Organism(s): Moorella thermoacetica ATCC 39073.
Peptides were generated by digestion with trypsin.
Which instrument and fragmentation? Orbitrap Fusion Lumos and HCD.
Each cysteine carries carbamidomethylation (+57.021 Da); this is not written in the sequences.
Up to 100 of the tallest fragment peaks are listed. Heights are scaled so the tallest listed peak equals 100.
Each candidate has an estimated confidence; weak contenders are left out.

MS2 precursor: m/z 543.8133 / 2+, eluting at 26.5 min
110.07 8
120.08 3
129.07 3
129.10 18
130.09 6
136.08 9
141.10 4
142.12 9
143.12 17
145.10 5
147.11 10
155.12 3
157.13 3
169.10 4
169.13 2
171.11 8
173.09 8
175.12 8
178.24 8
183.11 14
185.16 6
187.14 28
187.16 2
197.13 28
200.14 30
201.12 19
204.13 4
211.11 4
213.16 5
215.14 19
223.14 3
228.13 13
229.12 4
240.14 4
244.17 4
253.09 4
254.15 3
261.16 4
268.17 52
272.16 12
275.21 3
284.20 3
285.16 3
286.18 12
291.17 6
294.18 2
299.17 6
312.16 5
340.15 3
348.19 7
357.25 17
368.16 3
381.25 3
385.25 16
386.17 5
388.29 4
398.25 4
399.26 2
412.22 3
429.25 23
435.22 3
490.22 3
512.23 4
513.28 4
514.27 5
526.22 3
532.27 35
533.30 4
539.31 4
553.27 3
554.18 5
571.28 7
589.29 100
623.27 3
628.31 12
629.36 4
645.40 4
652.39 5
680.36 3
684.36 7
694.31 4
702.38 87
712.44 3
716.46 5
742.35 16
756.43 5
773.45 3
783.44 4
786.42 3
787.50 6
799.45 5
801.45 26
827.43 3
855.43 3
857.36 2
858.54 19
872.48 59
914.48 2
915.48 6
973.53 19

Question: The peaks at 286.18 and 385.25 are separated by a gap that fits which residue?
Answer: Peak-to-peak difference 99.07; matches valine (V), residue mass 99.07.

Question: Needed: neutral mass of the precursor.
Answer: It comes to 1085.612 Da, via (m/z − 1.00728) × 2.

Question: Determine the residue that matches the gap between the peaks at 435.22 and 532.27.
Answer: Taking the difference yields 97.05, in agreement with proline (P), residue mass 97.05.

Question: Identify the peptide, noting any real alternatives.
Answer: {"ITAVLGPSGSGK": 0.99}

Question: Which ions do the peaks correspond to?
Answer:
129.10,y1-H2O
130.09,y1-NH3
143.12,AV-CO internal
145.10,TA-CO internal
147.11,y1
171.11,AV internal
173.09,TA internal
185.16,VL-CO internal
187.14,a2
197.13,b2-H2O
204.13,y2
213.16,VL internal
215.14,b2
254.15,TAV-H2O internal
268.17,b3-H2O
272.16,TAV internal
284.20,AVL internal
286.18,b3
291.17,y3
348.19,y4
357.25,a4
385.25,b4
386.17,PSGSG internal
435.22,y5
514.27,y6-H2O
532.27,y6
571.28,y7-H2O
589.29,y7
684.36,y8-H2O
702.38,y8
783.44,y9-H2O
801.45,y9
872.48,y10
973.53,y11

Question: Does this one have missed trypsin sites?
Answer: Zero missed sites.

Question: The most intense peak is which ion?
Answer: m/z 589.29 is y7: the last 7 residues (GPSGSGK), charge 1+.

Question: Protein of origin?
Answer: Phosphate ABC transporter ATP-binding protein, PhoT family (Moth_1172, Q2RJA3), residues 42 to 53; it is shared, with other genes numbering 1.